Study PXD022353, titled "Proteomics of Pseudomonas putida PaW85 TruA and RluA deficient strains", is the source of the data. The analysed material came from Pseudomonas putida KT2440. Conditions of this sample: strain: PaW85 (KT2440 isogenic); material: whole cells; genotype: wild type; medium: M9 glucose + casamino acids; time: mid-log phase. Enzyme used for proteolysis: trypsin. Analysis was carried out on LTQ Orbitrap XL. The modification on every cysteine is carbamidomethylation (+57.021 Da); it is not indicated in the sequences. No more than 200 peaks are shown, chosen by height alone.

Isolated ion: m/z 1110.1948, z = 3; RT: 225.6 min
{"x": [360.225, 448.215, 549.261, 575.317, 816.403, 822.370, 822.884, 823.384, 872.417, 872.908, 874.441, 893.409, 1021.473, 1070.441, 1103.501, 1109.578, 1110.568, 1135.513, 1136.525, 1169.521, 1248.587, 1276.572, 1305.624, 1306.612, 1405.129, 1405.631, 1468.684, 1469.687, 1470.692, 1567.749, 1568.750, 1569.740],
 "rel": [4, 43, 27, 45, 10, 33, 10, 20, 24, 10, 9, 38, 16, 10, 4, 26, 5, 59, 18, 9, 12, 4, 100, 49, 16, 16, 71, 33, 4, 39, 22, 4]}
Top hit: VLFSQPMASEADVDATVVYGINQACLTGSER
How sure: high, 90%
PTMs: only the fixed ones
Chemical formula: C142H226N38O50S2
Calculated monoisotopic mass: 3327.5751 Da
Intensity explained: 74%
From protein: Erythrose-4-phosphate dehydrogenase (epd, Q88D63)
Taxon: Pseudomonas putida
Stretches of unproven order: V1-F3, S4-Q5, P6-A8, S9-D12, V13-V17, C25-L26, G28-R31
Assignments: 360.23: b3, 448.22: y4, 549.26: y5, 575.32: b5, 822.37: y7, 874.44: b8, 893.41: y8, 1021.47: y9, 1135.51: y10, 1136.53: y10 13C, 1248.59: y11, 1276.57: b12, 1305.62: y12, 1468.68: y13, 1469.69: y13 13C, 1470.69: y13 13C2, 1567.75: y14, 1568.75: y14 13C, 1569.74: y14 13C2